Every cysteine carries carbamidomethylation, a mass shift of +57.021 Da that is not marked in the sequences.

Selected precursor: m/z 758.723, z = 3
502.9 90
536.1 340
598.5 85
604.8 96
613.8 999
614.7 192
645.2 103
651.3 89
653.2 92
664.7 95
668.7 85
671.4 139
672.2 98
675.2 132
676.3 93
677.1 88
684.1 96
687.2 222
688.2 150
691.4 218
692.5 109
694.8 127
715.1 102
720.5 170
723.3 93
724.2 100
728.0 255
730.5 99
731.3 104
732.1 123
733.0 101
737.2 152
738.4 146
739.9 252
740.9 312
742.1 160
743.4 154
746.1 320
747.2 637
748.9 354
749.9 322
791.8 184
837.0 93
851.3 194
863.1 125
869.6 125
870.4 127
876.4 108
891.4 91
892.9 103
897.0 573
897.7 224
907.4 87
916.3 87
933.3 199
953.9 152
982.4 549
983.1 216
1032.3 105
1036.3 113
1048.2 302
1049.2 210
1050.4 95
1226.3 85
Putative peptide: NPVGNPLAGIDPHEIVDTRPY - very high
PTMs: none | Calculated monoisotopic mass: 2273.1440 Da | Intensity explained: 34% | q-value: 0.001 | Source protein: Ferredoxin--nitrite reductase, chloroplastic (KP509_19G051000, A0A8T2SM98) | Protein's organism: Ceratopteris richardii | Observed mass: 2273.147 Da | Termini: one end was not made by the enzyme
Ion assignments: 613.8: y(10)++; 897.0: y(16)++; 982.4: y(18)++; 536.1: y(4); 1048.2: b(11); 1049.2: b(11) isotope; 933.3: b(10); 791.8: y(14)++; 953.9: y(17)++; 671.4: y(11)++; 675.2: b(7)-NH3; 863.1: y(7); 651.3: y(5); 1226.3: y(10)

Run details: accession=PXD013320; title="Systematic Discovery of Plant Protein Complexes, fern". Source species: Ceratopteris richardii. Recorded for this sample: run type: fraction series; material: frond extract; extract: native extract, size exclusion chromatography. The proteins had been digested by trypsin. MS instrument: Orbitrap Fusion. MS2 resolution: low (0.5 m/z tolerance).